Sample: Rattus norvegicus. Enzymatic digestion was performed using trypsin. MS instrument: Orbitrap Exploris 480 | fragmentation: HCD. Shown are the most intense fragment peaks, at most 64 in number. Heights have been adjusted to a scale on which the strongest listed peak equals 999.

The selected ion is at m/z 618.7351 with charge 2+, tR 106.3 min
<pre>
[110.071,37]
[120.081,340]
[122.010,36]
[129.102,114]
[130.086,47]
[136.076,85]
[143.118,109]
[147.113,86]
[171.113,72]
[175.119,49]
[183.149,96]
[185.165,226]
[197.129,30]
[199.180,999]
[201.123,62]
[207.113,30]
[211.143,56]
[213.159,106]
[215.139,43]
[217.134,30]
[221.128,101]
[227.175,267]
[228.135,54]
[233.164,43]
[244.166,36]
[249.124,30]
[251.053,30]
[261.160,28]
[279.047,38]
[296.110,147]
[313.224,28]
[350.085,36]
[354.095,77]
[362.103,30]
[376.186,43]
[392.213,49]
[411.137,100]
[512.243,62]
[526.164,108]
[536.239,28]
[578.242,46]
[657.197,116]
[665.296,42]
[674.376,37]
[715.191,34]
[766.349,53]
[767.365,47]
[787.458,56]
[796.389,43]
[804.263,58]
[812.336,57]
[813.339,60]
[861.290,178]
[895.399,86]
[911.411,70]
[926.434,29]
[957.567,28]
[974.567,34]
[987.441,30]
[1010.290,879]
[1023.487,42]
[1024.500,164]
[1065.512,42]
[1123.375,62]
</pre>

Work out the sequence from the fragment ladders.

The precursor ion at m/z 618.7351 carries charge 2+, so its neutral mass is 1235.456 Da.

y series, reading in from the C-terminus, initial value water plus a proton (19.018):
y1 147.113: +128.095 = K
y2 296.110: +148.997 = C(+45.99)
y3 411.137: +115.027 = D
y4 526.164: +115.027 = D
y5 657.197: +131.033 = M
y7 861.290: +204.093 = possibly F + G (order not shown)
y8 1010.290: +149.000 = C(+45.99)
y9 1123.375: +113.085 = L/I
Subtract the last y ion from the whole peptide (MH+): 113.09 = L/I

These steps get as far as LLC(mmts)(204.093 Da)MDDC(mmts)K, leaving the gaps open. Leu and Ile weigh the same, so both are written L.

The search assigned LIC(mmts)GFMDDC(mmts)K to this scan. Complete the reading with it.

- GF: calculated 204.090, observed 204.093
Peptide mass: 1235.452 Da (calculated).

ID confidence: 99%
Peak labels:
m/z 120.081: F immonium
m/z 129.102: y1-H2O
m/z 130.086: y1-NH3
m/z 147.113: y1
m/z 199.180: a2
m/z 227.175: b2
m/z 296.110: y2
m/z 354.095: internal C(mmts)GF
m/z 362.103: internal MDD
m/z 411.137: y3
m/z 526.164: y4
m/z 657.197: y5
m/z 861.290: y7
m/z 1010.290: y8
m/z 1123.375: y9